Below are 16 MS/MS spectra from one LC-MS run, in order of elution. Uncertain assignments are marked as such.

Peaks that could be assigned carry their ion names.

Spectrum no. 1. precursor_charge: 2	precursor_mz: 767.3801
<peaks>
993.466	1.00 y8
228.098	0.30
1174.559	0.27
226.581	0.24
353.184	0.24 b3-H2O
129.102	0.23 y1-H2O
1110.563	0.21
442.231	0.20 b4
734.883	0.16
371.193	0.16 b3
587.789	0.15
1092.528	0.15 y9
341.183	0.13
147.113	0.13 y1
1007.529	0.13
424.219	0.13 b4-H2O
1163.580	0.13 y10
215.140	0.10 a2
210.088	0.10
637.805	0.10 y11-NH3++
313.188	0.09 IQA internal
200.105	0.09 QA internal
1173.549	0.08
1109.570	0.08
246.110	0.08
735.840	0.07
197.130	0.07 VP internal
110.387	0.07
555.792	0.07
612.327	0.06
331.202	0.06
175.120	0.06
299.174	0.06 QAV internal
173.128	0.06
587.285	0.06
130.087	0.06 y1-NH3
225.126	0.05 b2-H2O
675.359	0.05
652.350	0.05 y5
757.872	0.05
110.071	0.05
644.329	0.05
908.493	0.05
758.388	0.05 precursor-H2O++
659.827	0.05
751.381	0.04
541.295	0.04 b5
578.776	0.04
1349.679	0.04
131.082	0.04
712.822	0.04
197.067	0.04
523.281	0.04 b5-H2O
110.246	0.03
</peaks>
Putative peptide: EIQAVPEDEGYRK (prob. 0.85) / anything else (prob. 0.15)
Mods: none
Calculated monoisotopic mass: 1532.7471 Da
Measured neutral mass: 1532.746 Da
Stretches of unproven order: E1-Q3, P6-D8, E9-R12

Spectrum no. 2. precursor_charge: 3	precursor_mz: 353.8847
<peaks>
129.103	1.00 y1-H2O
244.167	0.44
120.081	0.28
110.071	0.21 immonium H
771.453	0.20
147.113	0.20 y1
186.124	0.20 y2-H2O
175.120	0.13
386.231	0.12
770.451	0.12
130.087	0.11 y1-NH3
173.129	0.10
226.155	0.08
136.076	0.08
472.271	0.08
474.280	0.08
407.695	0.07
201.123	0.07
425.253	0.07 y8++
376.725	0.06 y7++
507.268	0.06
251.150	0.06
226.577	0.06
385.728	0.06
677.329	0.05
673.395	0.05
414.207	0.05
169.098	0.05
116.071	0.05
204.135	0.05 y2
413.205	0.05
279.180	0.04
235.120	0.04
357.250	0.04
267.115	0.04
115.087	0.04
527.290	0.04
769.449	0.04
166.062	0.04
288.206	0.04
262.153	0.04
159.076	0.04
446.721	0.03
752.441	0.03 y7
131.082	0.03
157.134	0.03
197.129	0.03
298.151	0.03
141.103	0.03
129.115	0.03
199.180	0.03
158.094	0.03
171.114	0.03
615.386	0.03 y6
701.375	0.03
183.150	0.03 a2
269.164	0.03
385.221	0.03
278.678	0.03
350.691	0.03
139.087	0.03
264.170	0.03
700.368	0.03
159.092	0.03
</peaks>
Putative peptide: IPPHLLNAGK (prob. 0.70) / anything else (prob. 0.30)
Measured neutral mass: 1058.632 Da

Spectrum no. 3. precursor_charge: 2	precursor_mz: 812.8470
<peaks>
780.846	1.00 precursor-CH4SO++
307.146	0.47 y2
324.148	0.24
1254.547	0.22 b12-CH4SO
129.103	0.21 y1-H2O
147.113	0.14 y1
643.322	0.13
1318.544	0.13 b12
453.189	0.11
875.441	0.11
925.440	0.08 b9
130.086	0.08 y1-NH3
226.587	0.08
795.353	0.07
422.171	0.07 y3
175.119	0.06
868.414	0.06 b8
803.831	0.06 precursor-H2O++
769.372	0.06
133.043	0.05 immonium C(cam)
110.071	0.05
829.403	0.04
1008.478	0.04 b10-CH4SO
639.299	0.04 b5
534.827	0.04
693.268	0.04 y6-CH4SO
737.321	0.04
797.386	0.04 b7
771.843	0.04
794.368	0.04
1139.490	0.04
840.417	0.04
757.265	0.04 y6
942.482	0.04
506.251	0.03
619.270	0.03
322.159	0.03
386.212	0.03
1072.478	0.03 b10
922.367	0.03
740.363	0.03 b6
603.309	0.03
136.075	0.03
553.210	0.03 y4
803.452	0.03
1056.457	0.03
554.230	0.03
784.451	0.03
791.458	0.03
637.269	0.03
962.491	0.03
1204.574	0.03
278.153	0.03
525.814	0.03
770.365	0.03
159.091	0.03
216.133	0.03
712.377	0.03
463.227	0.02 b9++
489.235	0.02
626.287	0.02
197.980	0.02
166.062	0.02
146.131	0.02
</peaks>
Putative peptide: [Gln->pyro-Glu]-QLREETGAGM[Oxidation]MDC[Carbamidomethyl]K (prob. 0.98)
Mods: cyclisation to pyroglutamate on the N-terminus, oxidation on M10 and carbamidomethylation on C13
Calculated monoisotopic mass: 1623.6691 Da
Measured neutral mass: 1623.679 Da
Stretches of unproven order: Q1-E5

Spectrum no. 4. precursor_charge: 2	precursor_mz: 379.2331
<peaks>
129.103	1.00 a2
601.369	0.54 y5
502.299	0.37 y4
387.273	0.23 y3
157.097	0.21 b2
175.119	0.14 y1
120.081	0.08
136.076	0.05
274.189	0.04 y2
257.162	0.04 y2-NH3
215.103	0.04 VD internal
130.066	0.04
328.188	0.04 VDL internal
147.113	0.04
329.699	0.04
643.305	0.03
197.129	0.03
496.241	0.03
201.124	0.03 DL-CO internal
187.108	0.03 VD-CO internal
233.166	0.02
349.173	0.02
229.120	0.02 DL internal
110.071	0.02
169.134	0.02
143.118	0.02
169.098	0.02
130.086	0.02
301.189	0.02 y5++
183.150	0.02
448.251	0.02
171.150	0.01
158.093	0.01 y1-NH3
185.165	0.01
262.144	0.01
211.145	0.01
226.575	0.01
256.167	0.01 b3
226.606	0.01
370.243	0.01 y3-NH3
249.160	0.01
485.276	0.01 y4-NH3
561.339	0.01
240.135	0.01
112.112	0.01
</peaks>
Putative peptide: GVVDLVR (prob. 0.75) / anything else (prob. 0.25)
Measured neutral mass: 756.452 Da

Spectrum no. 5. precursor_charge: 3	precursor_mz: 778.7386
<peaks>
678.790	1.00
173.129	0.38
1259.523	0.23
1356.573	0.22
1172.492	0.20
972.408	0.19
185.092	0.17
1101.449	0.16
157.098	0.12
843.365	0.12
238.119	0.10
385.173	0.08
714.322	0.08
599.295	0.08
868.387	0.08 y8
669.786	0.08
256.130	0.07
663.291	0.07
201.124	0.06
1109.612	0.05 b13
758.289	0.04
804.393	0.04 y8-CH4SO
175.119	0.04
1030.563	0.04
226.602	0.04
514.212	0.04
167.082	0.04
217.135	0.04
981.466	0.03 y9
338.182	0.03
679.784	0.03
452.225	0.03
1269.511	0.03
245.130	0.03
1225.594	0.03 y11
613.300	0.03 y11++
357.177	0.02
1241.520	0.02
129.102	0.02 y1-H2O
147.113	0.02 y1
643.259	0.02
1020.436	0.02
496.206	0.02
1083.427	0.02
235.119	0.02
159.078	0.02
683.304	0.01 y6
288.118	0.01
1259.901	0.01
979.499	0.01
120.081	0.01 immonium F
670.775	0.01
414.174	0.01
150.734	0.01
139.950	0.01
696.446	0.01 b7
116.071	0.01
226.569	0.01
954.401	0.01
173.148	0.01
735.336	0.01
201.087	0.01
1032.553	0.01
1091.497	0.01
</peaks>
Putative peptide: KIGQVAVGGAGGNPFLGQSM[Oxidation]SSQK (prob. 0.90)
Mods: oxidation on M20
Calculated monoisotopic mass: 2333.1798 Da
Measured neutral mass: 2333.194 Da
Stretches of unproven order: K1-V7, G8-N13, P14-F15, G17-Q18, S19-Q23
Further peaks fit a co-eluting peptide: SIPSAEEEDFNYR, 2+, precursor 778.85. Ions: 175.12 -> y1, 201.12 -> b2, 338.18 -> y2, 452.23 -> y3, 599.30 -> y4, 714.32 -> y5, 843.37 -> y6, 972.41 -> y7, 1101.45 -> y8, 1172.49 -> y9, 1259.52 -> y10, 1356.57 -> y11

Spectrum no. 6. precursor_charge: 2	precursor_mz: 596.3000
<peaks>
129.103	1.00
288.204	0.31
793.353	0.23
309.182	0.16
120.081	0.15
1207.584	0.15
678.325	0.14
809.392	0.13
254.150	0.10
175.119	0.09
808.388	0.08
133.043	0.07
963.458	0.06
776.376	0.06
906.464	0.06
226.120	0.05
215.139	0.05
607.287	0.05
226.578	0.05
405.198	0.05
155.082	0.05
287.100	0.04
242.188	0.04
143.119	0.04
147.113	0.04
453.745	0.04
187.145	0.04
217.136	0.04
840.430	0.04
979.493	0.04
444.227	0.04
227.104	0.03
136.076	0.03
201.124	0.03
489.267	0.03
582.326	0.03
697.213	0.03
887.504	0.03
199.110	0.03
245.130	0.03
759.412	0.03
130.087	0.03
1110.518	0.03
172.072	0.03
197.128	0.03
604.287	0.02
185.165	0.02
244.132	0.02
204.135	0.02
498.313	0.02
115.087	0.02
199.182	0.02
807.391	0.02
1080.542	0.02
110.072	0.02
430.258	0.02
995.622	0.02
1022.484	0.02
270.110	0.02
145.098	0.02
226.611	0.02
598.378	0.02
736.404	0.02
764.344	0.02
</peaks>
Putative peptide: no confident match
Measured neutral mass: 1190.585 Da

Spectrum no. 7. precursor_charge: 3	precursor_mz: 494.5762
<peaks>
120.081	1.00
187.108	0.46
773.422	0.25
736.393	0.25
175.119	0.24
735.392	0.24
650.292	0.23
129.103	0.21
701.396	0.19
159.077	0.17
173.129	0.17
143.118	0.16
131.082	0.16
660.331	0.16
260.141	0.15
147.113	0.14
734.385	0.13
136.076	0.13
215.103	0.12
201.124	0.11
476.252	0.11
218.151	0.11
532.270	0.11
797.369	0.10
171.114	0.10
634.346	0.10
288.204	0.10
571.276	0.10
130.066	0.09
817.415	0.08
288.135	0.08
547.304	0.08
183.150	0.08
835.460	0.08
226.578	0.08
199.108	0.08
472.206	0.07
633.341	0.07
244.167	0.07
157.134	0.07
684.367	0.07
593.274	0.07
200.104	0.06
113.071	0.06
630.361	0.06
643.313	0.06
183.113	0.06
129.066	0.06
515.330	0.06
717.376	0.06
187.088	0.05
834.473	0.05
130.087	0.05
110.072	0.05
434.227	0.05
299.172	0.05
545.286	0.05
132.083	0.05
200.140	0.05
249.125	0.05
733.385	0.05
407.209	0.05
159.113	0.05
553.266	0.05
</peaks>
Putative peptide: unidentified
Measured neutral mass: 1480.707 Da

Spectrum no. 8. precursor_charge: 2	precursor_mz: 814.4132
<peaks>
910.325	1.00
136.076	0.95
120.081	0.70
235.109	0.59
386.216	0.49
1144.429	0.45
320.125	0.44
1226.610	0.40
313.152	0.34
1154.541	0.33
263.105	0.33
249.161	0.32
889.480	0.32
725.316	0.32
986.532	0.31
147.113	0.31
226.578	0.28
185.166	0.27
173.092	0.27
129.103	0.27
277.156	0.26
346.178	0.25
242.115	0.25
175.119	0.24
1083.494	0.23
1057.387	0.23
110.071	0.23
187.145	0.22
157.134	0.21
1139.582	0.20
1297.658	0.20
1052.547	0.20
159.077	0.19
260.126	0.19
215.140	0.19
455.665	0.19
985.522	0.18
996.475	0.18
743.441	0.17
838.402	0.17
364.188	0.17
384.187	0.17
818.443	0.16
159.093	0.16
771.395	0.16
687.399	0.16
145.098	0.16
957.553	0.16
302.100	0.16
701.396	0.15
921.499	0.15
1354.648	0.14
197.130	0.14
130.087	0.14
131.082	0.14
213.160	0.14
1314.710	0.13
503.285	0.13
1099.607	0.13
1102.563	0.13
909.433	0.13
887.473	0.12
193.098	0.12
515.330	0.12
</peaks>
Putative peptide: none found
Measured neutral mass: 1626.812 Da

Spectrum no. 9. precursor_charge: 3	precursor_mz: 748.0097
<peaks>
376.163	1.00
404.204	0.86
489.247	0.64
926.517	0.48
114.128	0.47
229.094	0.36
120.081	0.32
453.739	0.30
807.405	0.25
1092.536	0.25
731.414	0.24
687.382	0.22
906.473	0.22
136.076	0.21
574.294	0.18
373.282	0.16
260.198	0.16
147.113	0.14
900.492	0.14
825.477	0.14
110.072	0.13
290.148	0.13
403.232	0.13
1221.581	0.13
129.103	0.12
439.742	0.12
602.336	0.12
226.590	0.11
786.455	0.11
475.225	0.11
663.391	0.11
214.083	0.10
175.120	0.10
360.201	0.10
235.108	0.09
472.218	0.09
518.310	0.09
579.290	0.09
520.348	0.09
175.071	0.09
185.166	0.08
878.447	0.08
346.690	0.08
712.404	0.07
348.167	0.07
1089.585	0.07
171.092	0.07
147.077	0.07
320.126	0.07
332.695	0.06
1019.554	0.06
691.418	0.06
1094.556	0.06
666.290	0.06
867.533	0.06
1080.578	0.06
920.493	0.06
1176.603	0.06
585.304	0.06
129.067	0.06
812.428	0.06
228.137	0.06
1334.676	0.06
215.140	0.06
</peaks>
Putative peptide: not identified
Measured neutral mass: 2241.007 Da

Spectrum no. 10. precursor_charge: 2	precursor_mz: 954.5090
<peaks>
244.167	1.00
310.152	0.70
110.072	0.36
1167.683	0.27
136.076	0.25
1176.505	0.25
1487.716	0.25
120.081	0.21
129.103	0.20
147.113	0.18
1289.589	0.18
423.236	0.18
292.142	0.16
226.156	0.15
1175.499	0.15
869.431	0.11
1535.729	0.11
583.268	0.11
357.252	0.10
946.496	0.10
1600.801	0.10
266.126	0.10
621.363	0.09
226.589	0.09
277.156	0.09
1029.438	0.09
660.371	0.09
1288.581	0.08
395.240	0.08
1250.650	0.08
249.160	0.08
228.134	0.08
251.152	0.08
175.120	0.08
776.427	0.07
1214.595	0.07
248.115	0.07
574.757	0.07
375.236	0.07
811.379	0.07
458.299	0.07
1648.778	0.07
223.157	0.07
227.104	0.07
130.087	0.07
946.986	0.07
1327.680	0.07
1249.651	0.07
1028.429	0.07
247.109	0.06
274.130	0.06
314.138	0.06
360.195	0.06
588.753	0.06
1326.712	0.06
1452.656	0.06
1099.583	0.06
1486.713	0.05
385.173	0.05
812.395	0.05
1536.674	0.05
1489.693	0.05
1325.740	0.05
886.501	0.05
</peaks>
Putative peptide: unknown
Measured neutral mass: 1907.003 Da

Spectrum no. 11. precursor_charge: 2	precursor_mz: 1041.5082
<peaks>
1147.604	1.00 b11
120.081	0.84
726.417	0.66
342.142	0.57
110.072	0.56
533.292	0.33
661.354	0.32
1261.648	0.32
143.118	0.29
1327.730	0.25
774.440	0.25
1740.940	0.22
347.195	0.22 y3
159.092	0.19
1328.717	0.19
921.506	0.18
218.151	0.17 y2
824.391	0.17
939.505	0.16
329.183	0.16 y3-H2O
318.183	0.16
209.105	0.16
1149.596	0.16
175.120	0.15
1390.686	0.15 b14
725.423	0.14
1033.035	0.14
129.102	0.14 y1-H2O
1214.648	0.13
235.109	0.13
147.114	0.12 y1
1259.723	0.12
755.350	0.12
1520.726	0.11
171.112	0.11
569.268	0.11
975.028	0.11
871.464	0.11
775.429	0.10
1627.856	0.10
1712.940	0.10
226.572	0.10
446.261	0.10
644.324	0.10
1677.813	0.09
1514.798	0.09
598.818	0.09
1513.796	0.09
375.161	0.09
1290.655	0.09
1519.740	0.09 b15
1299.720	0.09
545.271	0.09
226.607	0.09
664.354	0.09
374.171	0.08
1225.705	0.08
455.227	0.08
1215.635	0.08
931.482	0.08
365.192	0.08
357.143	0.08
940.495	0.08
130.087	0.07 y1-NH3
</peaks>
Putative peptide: ANSLAQLGKYTGEGESEEAK (prob. 0.45) / anything else (prob. 0.55)
Measured neutral mass: 2081.002 Da

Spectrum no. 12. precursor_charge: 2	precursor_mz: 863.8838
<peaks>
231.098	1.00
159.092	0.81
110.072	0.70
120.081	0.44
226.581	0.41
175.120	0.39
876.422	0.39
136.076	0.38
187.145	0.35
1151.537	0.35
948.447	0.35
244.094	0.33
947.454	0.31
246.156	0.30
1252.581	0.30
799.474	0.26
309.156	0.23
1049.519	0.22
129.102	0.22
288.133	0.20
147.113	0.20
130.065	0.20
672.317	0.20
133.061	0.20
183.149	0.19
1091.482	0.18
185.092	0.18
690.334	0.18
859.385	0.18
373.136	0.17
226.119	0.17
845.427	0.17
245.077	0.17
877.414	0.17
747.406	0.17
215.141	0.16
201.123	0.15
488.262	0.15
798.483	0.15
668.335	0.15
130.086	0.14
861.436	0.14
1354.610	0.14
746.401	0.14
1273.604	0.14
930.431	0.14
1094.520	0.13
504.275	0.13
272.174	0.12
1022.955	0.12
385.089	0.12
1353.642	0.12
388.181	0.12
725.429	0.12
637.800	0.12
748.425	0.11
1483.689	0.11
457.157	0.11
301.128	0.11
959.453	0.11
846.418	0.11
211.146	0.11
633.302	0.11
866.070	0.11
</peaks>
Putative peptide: not identified
Measured neutral mass: 1725.753 Da

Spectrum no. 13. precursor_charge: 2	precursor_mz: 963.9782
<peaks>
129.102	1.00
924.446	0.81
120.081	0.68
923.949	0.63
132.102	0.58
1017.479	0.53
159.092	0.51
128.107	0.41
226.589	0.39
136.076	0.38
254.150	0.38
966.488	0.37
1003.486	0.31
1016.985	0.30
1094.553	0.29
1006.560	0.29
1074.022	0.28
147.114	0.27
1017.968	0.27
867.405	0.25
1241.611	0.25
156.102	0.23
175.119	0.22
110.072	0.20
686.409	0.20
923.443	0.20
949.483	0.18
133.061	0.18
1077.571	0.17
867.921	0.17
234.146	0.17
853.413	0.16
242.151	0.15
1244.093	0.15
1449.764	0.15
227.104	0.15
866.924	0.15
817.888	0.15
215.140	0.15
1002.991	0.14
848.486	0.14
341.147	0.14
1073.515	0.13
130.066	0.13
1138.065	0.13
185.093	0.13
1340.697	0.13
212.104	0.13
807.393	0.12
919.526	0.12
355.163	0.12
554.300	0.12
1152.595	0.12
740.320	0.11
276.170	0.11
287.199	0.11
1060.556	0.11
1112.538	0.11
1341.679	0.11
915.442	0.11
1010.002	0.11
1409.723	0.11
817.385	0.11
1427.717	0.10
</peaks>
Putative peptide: unassigned
Measured neutral mass: 1925.942 Da

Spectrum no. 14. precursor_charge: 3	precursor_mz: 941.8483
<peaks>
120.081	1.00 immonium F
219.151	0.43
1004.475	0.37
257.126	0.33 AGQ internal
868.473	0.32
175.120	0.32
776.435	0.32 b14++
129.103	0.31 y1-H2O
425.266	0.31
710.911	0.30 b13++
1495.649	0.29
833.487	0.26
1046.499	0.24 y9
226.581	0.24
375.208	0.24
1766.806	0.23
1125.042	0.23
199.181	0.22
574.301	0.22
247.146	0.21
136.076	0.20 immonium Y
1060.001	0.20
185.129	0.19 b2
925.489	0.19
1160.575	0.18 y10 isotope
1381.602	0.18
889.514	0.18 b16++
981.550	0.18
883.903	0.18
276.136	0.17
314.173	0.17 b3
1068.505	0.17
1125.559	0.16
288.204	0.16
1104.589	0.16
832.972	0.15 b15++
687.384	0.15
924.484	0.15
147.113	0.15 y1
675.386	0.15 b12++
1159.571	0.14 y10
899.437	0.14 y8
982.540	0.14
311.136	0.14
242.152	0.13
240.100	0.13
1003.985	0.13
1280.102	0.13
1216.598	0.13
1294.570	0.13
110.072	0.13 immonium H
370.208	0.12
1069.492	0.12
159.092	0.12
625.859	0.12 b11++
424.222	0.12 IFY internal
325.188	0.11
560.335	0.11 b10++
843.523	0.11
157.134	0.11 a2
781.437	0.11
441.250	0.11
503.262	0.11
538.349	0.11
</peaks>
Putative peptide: LAEIKHSRLAMVAMLIFYFEAGQGK (prob. 0.90)
Mods: none
Calculated monoisotopic mass: 2822.4975 Da
Measured neutral mass: 2822.523 Da
Stretches of unproven order: L1-A2, I4-A10, Y18-G24

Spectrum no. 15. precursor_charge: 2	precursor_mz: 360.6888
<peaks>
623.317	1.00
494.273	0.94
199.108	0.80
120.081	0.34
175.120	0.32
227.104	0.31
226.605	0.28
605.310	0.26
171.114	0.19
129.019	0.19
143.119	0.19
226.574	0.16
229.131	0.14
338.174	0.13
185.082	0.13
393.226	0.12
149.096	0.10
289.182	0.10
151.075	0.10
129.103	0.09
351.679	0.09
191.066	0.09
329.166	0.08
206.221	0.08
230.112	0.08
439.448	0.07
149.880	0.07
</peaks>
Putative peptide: no reliable match
Measured neutral mass: 719.363 Da

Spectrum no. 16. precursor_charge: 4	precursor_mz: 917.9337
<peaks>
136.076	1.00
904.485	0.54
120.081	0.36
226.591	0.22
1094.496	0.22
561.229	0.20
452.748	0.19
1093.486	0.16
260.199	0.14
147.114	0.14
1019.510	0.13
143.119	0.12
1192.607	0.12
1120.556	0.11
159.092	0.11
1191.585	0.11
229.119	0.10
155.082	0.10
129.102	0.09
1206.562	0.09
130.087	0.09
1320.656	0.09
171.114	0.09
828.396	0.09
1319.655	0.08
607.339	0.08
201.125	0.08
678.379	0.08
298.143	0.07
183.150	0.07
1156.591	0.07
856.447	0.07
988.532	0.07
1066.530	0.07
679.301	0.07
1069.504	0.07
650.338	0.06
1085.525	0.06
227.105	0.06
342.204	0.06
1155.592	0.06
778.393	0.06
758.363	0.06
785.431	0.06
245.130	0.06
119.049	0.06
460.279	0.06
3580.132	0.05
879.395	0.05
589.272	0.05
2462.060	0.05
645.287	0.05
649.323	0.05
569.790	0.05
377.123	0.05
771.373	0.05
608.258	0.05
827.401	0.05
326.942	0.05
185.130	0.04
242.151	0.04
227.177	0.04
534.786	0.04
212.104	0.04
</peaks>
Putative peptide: not identified
Measured neutral mass: 3667.706 Da

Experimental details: The sample derives from Arabidopsis thaliana. The protease here was trypsin. Spectra from Orbitrap Exploris 240, fragmentation method HCD.